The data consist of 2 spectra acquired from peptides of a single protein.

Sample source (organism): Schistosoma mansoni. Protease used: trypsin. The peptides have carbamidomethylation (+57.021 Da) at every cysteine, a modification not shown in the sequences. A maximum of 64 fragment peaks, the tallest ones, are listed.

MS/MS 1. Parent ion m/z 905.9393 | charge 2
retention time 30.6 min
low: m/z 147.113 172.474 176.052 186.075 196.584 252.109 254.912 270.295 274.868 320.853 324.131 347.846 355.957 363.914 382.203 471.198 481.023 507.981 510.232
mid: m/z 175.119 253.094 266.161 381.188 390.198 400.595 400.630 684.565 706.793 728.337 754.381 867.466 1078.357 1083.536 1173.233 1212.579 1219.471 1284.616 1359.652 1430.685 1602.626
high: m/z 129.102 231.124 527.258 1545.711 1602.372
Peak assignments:
147.113,y1 +K
390.198,y3 +NE
527.258,y4 +H
754.381,y6 +NI
867.466,y7 +L
1083.536,y9 +TD
1212.579,y10 +E
1359.652,y11 +F
1430.685,y12 +A
1545.711,y13 +D
266.161,b2 +KH
381.188,b3 +D
728.337,b6 +AFE
1284.616,b11
129.102,y1-H2O
510.232,y4-NH3
252.109,int. HN
253.094,int. HD
324.131,int. HDA
471.198,int. HDAF
Top hit: KHDAFETDLNIHNEK (99%)

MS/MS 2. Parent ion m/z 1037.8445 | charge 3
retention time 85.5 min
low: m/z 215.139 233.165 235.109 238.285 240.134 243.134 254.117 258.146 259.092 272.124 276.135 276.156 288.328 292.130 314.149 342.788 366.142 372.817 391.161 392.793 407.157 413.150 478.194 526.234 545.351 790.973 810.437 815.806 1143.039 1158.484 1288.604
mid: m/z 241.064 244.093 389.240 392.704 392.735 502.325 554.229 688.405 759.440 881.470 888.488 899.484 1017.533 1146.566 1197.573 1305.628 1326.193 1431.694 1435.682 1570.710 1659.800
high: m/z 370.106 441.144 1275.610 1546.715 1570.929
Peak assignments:
276.156,y2 +EK
389.240,y3 +L
502.325,y4 +I
688.405,y5 +W
759.440,y6 +A
888.488,y7 +E
1017.533,y8 +E
1146.566,y9 +E
1275.610,y10 +E
1431.694,y12 +GV
1546.715,y13 +D
1659.800,y14 +I
899.484,b8
1305.628,b11 +YQD
258.146,y2-H2O
240.134,b2-NH3
810.437,b7-H2O
881.470,b8-H2O
1288.604,b11-NH3
1435.682,b12-NH3
215.139,int. LE-CO
235.109,int. AY
243.134,int. LE
244.093,int. QD
259.092,int. EE
272.124,int. DGV
292.130,int. YQ
391.161,int. QDF
407.157,int. YQD
478.194,int. AYQD
554.229,int. YQDF
Top hit: QKLEESLAYQDFIDGVEEEEAWILEK (99%)

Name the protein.
Spectrin alpha chain (A0A5K4F8H0).